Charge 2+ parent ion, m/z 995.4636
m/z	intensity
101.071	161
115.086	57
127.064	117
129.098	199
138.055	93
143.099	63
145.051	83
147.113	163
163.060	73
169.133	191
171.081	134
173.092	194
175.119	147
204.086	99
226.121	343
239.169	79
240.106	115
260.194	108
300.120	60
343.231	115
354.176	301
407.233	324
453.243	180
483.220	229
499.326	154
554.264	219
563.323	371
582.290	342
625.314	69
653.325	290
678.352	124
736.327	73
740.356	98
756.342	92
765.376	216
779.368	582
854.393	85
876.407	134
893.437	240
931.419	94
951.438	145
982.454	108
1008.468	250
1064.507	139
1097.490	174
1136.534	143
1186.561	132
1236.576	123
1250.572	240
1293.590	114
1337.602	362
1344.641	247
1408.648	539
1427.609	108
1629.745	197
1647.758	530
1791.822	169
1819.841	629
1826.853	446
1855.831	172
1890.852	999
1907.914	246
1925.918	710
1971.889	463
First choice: VPQQEASNQDQSDGVM[+15.9949]IK
Reliability: very strong
Modified residues: oxidation on M16
Elemental formula: C80H132N24O33S
Calculated mass: 1988.9109 Da
Bonds covered: 14 of 17
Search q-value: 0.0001
Observed mass: 1988.913 Da
Ion assignments:
y17	1890.852
y13	1408.648
y15-H2O	1647.758
y17-CH4SO	1826.853
y5	563.323
y12	1337.602
int PQ	226.121
b5	582.290
y3	407.233
int PQQ	354.176
b6	653.325
y9	1008.468
y13-CH4SO	1344.641
y11	1250.572
y8	893.437
int PQQE	483.220
y7	765.376
a2	169.133
b4	453.243
b10	1097.490
y1	147.113
immonium Q	101.071
y5-CH4SO	499.326
y10	1136.534
y8-NH3	876.407
y6	678.352
y2	260.194
b13	1427.609
b9	982.454
b7	740.356
b8	854.393

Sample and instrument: Enzyme used for proteolysis: trypsin.